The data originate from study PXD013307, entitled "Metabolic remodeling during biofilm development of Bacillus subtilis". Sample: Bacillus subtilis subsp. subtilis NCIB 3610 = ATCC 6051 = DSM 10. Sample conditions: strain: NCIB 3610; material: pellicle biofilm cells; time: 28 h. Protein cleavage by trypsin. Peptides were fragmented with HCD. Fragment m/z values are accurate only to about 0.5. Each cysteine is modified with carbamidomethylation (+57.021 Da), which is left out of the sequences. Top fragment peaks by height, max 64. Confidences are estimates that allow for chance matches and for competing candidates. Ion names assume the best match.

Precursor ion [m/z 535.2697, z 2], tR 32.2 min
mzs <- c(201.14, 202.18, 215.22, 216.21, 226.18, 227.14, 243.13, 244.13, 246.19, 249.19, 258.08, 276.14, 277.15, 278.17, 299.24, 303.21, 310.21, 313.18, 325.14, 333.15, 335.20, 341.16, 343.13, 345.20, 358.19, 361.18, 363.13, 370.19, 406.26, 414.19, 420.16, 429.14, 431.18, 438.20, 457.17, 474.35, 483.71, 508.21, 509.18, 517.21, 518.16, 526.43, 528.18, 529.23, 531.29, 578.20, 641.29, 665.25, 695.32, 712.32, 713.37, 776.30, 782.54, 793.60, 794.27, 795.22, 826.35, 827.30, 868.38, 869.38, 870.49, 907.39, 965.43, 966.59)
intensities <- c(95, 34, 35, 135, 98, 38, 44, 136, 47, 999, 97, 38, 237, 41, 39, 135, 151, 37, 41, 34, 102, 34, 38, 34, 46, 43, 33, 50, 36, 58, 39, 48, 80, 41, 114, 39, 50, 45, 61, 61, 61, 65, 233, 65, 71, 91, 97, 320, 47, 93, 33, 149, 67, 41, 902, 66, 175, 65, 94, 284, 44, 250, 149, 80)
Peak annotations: y2+ at 310.21, y3+ at 457.17, y4+ at 528.18, y5+ at 641.29, y6+ at 712.32, y7+ at 826.35, b2+ at 244.13, b3+ at 358.19, b4+ at 429.14, y6-NH3+ at 695.32, b3-NH3+ at 341.16, y4+ M+1 at 529.23, y6+ M+1 at 713.37, y7+ M+1 at 827.30
Assignment: NENAIAFYK (0.99)
Elemental formula: C49H72N12O15 | Error: +0.8 ppm | Share of listed intensity explained: 19% | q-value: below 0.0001 | Species: Bacillus subtilis | Measured neutral mass: 1068.525 Da | Residues whose order the peaks leave open: N1-E2, Y8-K9